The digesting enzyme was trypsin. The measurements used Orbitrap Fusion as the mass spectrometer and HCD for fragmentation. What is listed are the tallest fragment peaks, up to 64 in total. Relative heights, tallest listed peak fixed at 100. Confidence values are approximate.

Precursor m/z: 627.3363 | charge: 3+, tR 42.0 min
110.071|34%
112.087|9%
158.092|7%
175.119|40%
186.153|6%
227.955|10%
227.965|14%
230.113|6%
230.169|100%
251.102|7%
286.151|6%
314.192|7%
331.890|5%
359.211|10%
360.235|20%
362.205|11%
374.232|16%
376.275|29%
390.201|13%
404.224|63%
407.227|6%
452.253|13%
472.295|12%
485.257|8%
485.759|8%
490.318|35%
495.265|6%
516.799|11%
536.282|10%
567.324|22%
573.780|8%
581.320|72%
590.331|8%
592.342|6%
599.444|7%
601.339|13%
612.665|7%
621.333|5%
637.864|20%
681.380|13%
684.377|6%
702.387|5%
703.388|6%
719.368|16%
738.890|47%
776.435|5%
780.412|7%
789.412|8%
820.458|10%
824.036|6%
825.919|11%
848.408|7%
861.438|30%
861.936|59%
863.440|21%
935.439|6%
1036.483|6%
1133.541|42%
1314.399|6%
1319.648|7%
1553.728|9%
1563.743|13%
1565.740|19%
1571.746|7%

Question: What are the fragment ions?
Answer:
| m/z | ion |
|---|---|
| 175.119 | y1 |
| 404.224 | y3 |
| 719.368 | y6 |
| 848.408 | y7 |
| 935.439 | y8 |
| 1036.483 | y9 |
| 1133.541 | y10 |
| 390.201 | b1 |
| 374.232 | b2^2 |
| 516.799 | b5^2 |
| 581.320 | b6^2 |
| 637.864 | b7^2 |
| 681.380 | b8^2 |
| 738.890 | b9^2 |
| 789.412 | b10^2 |
| 158.092 | y1-NH3 |
| 286.151 | y2-NH3 |
| 780.412 | b10-H2O^2 |
| 362.205 | a1 |
| 621.333 | prec-H2O^3 |
| 112.087 | immonium R-NH3 |
| 230.169 | tag ion |

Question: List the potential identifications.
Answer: [TMT6plex]-C[Carbamidomethyl]K[TMT6plex]PTSELSDTQR
Certainty: almost certain
Close rivals: none in contention

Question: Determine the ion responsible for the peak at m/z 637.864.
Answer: Ion: b7^2. m/z: 637.864. Corresponds to the first 7 residues (CKPTSEL), charge 2+.

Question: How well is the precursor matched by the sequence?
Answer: The error is -0.2 ppm relative to the theoretical m/z of 627.3364.